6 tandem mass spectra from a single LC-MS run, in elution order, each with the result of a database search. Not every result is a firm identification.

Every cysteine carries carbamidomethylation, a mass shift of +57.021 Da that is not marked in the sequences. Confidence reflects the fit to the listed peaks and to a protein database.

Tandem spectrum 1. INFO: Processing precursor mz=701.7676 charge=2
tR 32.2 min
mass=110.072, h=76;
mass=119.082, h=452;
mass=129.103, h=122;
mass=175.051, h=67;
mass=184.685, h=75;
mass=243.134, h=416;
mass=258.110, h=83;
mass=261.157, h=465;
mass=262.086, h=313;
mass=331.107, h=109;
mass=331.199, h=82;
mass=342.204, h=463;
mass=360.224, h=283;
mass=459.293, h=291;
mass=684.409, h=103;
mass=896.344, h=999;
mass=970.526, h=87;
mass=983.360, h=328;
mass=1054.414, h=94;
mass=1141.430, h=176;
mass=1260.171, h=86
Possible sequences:
  TCSASPGCCGSMK (prob. 90%)
Ion assignments: 129.10 y1-H2O, 262.09 b2, 331.11 b3-H2O, 896.34 y8, 1054.41 y10

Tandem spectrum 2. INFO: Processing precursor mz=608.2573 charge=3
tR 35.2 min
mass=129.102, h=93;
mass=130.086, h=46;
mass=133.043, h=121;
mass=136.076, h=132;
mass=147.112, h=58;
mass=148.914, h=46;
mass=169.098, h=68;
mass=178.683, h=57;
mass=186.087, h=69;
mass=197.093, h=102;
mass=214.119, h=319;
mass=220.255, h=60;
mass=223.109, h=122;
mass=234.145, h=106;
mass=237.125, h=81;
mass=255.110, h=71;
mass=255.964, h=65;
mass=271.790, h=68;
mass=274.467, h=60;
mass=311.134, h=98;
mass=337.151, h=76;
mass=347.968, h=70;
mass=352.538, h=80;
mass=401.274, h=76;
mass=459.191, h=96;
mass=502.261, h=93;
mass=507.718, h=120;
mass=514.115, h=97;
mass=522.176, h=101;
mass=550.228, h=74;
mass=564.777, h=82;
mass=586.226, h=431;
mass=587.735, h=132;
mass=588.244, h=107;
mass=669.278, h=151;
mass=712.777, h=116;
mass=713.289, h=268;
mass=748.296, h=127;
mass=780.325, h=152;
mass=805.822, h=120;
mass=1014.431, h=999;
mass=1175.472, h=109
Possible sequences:
  VNNASYCPHCGEEASK (prob. 99%)
Ion assignments: 129.10 y1-H2O, 130.09 y1-NH3, 133.04 immonium C(cam), 136.08 immonium Y, 147.11 y1, 186.09 NA internal, 197.09 b2-NH3, 214.12 b2, 234.15 y2, 311.13 b3-NH3, 459.19 y8 2+, 507.72 y9 2+, 587.74 y10 2+, 669.28 y11 2+, 712.78 y12 2+, 748.30 y13 2+, 780.33 y7, 1014.43 y9

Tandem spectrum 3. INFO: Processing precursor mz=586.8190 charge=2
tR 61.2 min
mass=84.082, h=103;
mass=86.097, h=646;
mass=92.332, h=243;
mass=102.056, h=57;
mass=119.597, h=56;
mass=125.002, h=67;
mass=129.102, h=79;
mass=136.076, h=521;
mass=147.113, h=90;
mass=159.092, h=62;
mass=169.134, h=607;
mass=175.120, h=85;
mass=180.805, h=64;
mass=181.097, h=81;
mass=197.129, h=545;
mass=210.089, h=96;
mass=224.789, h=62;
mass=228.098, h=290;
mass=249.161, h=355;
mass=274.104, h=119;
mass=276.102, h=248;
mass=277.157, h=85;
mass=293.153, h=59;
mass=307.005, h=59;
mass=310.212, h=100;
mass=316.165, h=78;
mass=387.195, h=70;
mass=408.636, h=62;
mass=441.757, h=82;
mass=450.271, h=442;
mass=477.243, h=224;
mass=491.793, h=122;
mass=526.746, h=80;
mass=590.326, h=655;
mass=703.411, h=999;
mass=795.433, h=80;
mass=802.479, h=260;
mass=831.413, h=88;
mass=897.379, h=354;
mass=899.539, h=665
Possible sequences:
  DGTPVIINTSR (prob. 99%)
Ion assignments: 86.10 immonium L/I, 169.13 PV-CO internal, 175.12 y1, 197.13 PV internal, 274.10 b3, 310.21 PVI internal, 441.76 y8-NH3 2+, 450.27 y8 2+, 477.24 y4, 491.79 y9-H2O 2+, 590.33 y5, 703.41 y6, 802.48 y7, 899.54 y8

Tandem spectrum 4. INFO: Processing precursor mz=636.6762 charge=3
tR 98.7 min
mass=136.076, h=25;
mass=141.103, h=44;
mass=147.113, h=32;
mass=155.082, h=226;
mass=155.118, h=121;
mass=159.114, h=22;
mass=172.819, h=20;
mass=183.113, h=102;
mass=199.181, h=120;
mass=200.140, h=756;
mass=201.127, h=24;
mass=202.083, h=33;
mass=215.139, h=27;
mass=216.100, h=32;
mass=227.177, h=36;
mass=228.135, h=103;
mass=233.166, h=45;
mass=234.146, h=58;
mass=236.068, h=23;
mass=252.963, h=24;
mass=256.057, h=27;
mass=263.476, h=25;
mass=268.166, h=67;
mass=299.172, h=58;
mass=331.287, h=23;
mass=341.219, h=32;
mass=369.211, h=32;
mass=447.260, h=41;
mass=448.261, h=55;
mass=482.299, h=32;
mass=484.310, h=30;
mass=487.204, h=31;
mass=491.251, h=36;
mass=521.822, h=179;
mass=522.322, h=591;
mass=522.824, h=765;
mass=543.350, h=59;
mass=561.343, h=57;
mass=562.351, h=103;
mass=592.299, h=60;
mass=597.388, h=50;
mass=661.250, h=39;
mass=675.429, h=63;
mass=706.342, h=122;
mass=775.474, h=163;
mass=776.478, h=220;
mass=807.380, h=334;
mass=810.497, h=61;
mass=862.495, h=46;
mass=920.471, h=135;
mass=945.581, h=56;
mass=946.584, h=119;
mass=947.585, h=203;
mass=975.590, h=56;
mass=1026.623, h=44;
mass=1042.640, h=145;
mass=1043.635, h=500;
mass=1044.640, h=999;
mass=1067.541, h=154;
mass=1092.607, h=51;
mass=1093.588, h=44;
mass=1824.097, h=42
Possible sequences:
  LLSNINSVFLTNTNTEK (prob. 90%)
Ion assignments: 147.11 y1, 199.18 a2, 227.18 b2, 491.25 y4, 592.30 y5, 706.34 y6, 807.38 y7, 920.47 y8, 1067.54 y9

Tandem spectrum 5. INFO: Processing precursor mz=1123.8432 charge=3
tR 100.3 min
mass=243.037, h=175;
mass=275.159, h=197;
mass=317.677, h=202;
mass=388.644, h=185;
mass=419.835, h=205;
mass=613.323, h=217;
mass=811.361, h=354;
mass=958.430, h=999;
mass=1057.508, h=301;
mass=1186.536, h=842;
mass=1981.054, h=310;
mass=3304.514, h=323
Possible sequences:
  ASTLNASTLHPDSSSAGGGEEDVEVFDSFEGTR (prob. 60%)
  other (prob. 40%)
Ion assignments: 811.36 y7, 958.43 y8, 1057.51 y9, 1186.54 y10

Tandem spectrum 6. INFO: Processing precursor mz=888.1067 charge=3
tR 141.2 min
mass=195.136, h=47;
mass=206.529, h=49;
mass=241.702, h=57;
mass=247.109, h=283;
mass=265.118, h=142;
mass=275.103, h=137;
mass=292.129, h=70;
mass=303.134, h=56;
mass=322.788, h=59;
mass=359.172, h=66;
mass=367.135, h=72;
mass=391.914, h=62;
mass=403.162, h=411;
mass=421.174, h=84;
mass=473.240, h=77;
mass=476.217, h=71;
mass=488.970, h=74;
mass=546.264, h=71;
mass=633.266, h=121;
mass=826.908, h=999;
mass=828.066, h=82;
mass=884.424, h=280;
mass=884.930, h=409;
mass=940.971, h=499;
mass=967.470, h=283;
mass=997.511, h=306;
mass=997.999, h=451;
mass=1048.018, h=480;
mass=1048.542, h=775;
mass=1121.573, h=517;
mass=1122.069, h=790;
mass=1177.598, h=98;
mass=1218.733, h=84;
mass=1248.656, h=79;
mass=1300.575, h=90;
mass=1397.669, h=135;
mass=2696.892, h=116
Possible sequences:
  EYQFTILDVRPAFDSFSAVWDR (prob. 90%)
Ion assignments: 265.12 a2, 275.10 b2-H2O, 292.13 YQ internal, 403.16 b3-H2O, 421.17 b3, 476.22 y3, 826.91 y14 2+, 884.42 y15 2+, 884.93 y15 2+ 13C, 940.97 y16 2+, 967.47 y8, 997.51 y17 2+, 1048.02 y18 2+, 1121.57 y19 2+, 1122.07 y19 2+ 13C, 1300.58 y11, 1397.67 y12

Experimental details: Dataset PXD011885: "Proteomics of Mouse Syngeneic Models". The origin of the sample is Mus musculus. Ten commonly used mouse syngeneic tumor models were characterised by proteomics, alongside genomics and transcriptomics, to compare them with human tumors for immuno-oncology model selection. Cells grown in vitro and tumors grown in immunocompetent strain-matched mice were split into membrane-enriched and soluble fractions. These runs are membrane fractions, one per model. The sample was digested using trypsin. The peptide ions were fragmented by HCD; the mass spectrometer was Q Exactive.